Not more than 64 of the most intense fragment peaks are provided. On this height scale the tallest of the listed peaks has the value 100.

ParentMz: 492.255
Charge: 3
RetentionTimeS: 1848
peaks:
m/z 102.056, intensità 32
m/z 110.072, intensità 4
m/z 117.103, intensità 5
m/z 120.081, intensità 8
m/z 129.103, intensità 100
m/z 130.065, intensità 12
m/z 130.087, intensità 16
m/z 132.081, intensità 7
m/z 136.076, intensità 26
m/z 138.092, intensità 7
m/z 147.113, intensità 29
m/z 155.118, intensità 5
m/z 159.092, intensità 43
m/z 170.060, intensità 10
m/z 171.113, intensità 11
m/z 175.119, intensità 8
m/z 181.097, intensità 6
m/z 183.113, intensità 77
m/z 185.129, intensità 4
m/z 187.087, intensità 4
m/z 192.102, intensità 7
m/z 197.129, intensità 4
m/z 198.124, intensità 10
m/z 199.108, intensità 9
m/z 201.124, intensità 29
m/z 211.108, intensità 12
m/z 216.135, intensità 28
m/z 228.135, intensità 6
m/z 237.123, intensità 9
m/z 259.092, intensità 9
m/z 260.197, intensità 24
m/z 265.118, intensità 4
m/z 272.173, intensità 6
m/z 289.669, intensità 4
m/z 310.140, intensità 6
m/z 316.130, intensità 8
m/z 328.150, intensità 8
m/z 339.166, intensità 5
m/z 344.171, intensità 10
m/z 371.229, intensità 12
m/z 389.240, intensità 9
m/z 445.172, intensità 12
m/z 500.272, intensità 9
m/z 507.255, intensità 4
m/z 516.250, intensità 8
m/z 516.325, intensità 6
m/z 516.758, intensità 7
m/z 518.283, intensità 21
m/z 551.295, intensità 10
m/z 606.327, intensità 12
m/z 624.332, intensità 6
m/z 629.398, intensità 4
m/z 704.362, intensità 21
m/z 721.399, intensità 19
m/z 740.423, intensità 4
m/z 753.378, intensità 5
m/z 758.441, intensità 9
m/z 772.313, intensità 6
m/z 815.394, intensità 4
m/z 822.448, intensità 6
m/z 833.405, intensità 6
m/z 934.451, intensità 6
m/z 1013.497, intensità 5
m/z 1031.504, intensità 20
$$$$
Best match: EVSKPTEWEEIK (0.99)
Modifications: none | Formula: C66H103N15O23 | Theoretical neutral mass: 1473.7351 Da | Observed mass: 1473.743 Da | Order not fixed by the main ion series: E1-K4
Peak annotations:
mz,ion
147.113,y1+
260.197,y2+
389.240,y3+
518.283,y4+
704.362,y5+
833.405,y6+
934.451,y7+
1031.504,y8+
129.103,y1-H2O+
130.087,y1-NH3+
371.229,y3-H2O+
500.272,y4-H2O+
344.171,y5-NH3++
815.394,y6-H2O+
1013.497,y8-H2O+
507.255,y8-H2O++
211.108,b2-H2O+
624.332,b6-H2O+
753.378,b7-H2O+
102.056,a1+
201.124,a2+
310.140,int(PTE-H2O)
328.150,int(PTE)
445.172,int(EWE)
772.313,int(PTEWEE)
159.092,Imm-W

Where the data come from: Proteins were digested with trypsin. Fragmentation by HCD.